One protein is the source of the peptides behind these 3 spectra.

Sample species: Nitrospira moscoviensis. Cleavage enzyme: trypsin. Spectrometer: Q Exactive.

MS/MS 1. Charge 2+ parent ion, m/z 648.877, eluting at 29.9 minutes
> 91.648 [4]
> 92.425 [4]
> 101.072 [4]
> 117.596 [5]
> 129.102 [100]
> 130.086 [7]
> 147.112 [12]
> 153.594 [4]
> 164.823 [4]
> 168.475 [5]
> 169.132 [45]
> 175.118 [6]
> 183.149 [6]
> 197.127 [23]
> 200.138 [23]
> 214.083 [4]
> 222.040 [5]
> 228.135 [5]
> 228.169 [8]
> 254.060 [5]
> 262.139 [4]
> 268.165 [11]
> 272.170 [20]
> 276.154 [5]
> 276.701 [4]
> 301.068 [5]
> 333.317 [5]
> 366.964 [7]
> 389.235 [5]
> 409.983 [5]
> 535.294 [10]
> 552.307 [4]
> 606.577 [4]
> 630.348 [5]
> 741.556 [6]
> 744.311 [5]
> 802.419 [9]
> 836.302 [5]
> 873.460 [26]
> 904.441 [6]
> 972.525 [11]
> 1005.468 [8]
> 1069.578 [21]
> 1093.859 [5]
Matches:
  KVPVAANVELEK [99%]
Peak annotations:
> 91.648 [4] unassigned
> 92.425 [4] unassigned
> 101.072 [4] unassigned
> 117.596 [5] unassigned
> 129.102 [100] y1-H2O+
> 130.086 [7] y1-NH3+
> 147.112 [12] y1+
> 153.594 [4] unassigned
> 164.823 [4] unassigned
> 168.475 [5] unassigned
> 169.132 [45] unassigned
> 175.118 [6] unassigned
> 183.149 [6] unassigned
> 197.127 [23] unassigned
> 200.138 [23] unassigned
> 214.083 [4] unassigned
> 222.040 [5] unassigned
> 228.135 [5] unassigned
> 228.169 [8] b2+
> 254.060 [5] unassigned
> 262.139 [4] unassigned
> 268.165 [11] int. PVA
> 272.170 [20] unassigned
> 276.154 [5] y2+
> 276.701 [4] unassigned
> 301.068 [5] unassigned
> 333.317 [5] unassigned
> 366.964 [7] unassigned
> 389.235 [5] y3+
> 409.983 [5] unassigned
> 535.294 [10] y10++
> 552.307 [4] int. PVAANV
> 606.577 [4] unassigned
> 630.348 [5] unassigned
> 741.556 [6] unassigned
> 744.311 [5] unassigned
> 802.419 [9] y7+
> 836.302 [5] unassigned
> 873.460 [26] y8+
> 904.441 [6] unassigned
> 972.525 [11] y9+
> 1005.468 [8] unassigned
> 1069.578 [21] y10+
> 1093.859 [5] unassigned

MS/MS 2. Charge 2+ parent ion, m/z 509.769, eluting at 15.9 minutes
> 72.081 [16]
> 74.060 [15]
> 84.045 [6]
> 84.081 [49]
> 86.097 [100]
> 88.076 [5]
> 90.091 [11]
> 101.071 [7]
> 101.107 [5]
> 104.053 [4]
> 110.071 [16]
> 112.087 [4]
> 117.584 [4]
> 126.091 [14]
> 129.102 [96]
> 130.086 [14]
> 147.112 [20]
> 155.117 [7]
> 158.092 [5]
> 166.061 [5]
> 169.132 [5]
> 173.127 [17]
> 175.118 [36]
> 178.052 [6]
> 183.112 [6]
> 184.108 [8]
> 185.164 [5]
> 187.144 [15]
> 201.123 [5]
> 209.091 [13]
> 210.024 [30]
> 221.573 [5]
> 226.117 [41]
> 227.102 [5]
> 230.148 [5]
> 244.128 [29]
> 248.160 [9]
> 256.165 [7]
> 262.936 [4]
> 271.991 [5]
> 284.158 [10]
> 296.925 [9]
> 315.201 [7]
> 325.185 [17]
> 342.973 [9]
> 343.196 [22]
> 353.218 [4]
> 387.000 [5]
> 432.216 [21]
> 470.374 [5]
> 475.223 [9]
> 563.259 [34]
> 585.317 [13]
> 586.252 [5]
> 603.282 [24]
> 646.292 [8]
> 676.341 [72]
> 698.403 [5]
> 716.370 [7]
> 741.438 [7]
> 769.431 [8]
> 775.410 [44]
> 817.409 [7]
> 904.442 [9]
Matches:
  DKVLMGAER [99%]
Peak annotations:
> 72.081 [16] Imm-V
> 74.060 [15] unassigned
> 84.045 [6] Imm-E-H2O
> 84.081 [49] Imm-K-NH3
> 86.097 [100] Imm-L/I
> 88.076 [5] unassigned
> 90.091 [11] unassigned
> 101.071 [7] unassigned
> 101.107 [5] Imm-K
> 104.053 [4] Imm-M
> 110.071 [16] unassigned
> 112.087 [4] Imm-R-NH3
> 117.584 [4] unassigned
> 126.091 [14] unassigned
> 129.102 [96] unassigned
> 130.086 [14] unassigned
> 147.112 [20] unassigned
> 155.117 [7] unassigned
> 158.092 [5] y1-NH3+
> 166.061 [5] unassigned
> 169.132 [5] unassigned
> 173.127 [17] unassigned
> 175.118 [36] y1+
> 178.052 [6] unassigned
> 183.112 [6] unassigned
> 184.108 [8] unassigned
> 185.164 [5] unassigned
> 187.144 [15] unassigned
> 201.123 [5] unassigned
> 209.091 [13] unassigned
> 210.024 [30] unassigned
> 221.573 [5] unassigned
> 226.117 [41] b2-H2O+
> 227.102 [5] b2-NH3+
> 230.148 [5] unassigned
> 244.128 [29] b2+
> 248.160 [9] unassigned
> 256.165 [7] unassigned
> 262.936 [4] unassigned
> 271.991 [5] unassigned
> 284.158 [10] unassigned
> 296.925 [9] unassigned
> 315.201 [7] a3+
> 325.185 [17] b3-H2O+
> 342.973 [9] unassigned
> 343.196 [22] b3+
> 353.218 [4] unassigned
> 387.000 [5] unassigned
> 432.216 [21] y4+
> 470.374 [5] unassigned
> 475.223 [9] unassigned
> 563.259 [34] y5+
> 585.317 [13] unassigned
> 586.252 [5] unassigned
> 603.282 [24] unassigned
> 646.292 [8] unassigned
> 676.341 [72] y6+
> 698.403 [5] unassigned
> 716.370 [7] unassigned
> 741.438 [7] unassigned
> 769.431 [8] unassigned
> 775.410 [44] y7+
> 817.409 [7] unassigned
> 904.442 [9] unassigned

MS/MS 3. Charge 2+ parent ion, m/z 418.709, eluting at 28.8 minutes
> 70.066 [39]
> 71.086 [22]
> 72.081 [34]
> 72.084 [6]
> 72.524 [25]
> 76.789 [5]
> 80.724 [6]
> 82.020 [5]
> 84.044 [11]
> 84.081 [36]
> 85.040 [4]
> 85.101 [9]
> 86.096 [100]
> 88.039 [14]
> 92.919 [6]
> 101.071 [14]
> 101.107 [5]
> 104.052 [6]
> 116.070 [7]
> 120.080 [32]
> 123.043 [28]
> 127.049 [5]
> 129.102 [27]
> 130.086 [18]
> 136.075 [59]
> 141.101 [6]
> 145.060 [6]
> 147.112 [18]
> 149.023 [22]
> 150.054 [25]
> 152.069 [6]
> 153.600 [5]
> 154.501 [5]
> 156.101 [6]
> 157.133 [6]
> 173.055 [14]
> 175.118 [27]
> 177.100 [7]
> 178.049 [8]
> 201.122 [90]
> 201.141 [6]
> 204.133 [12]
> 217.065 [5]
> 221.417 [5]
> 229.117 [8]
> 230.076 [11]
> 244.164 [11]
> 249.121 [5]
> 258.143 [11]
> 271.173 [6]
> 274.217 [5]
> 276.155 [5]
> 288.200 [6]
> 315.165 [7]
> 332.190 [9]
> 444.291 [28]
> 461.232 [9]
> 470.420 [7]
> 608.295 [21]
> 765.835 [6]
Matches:
  DLFEQGK [95%]
Peak annotations:
> 70.066 [39] unassigned
> 71.086 [22] unassigned
> 72.081 [34] unassigned
> 72.084 [6] unassigned
> 72.524 [25] unassigned
> 76.789 [5] unassigned
> 80.724 [6] unassigned
> 82.020 [5] unassigned
> 84.044 [11] Imm-E-H2O
> 84.081 [36] Imm-K-NH3
> 85.040 [4] unassigned
> 85.101 [9] unassigned
> 86.096 [100] Imm-L/I
> 88.039 [14] a1+
> 92.919 [6] unassigned
> 101.071 [14] Imm-Q
> 101.107 [5] Imm-K
> 104.052 [6] unassigned
> 116.070 [7] unassigned
> 120.080 [32] Imm-F
> 123.043 [28] unassigned
> 127.049 [5] unassigned
> 129.102 [27] y1-H2O+
> 130.086 [18] y1-NH3+
> 136.075 [59] unassigned
> 141.101 [6] unassigned
> 145.060 [6] unassigned
> 147.112 [18] y1+
> 149.023 [22] unassigned
> 150.054 [25] unassigned
> 152.069 [6] unassigned
> 153.600 [5] unassigned
> 154.501 [5] unassigned
> 156.101 [6] unassigned
> 157.133 [6] unassigned
> 173.055 [14] unassigned
> 175.118 [27] unassigned
> 177.100 [7] unassigned
> 178.049 [8] unassigned
> 201.122 [90] a2+
> 201.141 [6] unassigned
> 204.133 [12] y2+
> 217.065 [5] unassigned
> 221.417 [5] unassigned
> 229.117 [8] b2+
> 230.076 [11] unassigned
> 244.164 [11] unassigned
> 249.121 [5] unassigned
> 258.143 [11] unassigned
> 271.173 [6] unassigned
> 274.217 [5] unassigned
> 276.155 [5] unassigned
> 288.200 [6] unassigned
> 315.165 [7] y3-NH3+
> 332.190 [9] y3+
> 444.291 [28] unassigned
> 461.232 [9] y4+
> 470.420 [7] unassigned
> 608.295 [21] y5+
> 765.835 [6] unassigned

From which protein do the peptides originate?
ATP-dependent zinc metalloprotease FtsH (ftsH, A0A0K2GB75).

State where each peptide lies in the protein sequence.
DLFEQGK (237-243), KVPVAANVELEK (339-350), DKVLMGAER (392-400).

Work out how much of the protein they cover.
28 of 603 residues (5%).